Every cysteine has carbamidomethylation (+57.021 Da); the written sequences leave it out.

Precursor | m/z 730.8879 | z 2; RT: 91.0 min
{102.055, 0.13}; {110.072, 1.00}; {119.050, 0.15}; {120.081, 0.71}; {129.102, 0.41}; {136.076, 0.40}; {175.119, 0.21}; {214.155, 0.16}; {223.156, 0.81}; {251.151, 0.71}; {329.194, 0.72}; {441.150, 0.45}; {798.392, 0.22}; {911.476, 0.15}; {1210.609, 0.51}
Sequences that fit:
- HLGLEIPAWDGPR: 90%
Elemental formula: C67H101N19O18; Monoisotopic mass: 1459.7572 Da; Mass error: +2.8 ppm; Share of listed intensity explained: 58%; Bond coverage: 5 of 12; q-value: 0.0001; Protein match: NAD-dependent protein deacylase sirtuin-6 (SIRT6, Q8N6T7); Measured neutral mass: 1459.761 Da
Peaks accounted for:
mz,ion
102.055,immonium E
110.072,immonium H
175.119,y1
223.156,a2
251.151,b2
329.194,y3
798.392,y7
911.476,y8

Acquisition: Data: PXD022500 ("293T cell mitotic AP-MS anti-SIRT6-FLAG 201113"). Taxonomy: Homo sapiens. The sample: strain: HEK293T; material: cells; treatment: paclitaxel (mitotic arrest); time: mitosis; medium: DMEM with 10% fetal bovine serum; extract: anti-FLAG immunoprecipitation, in-gel digest. Proteolytic enzyme: trypsin. For these measurements the instrument was Q Exactive HF and fragmentation was done by HCD.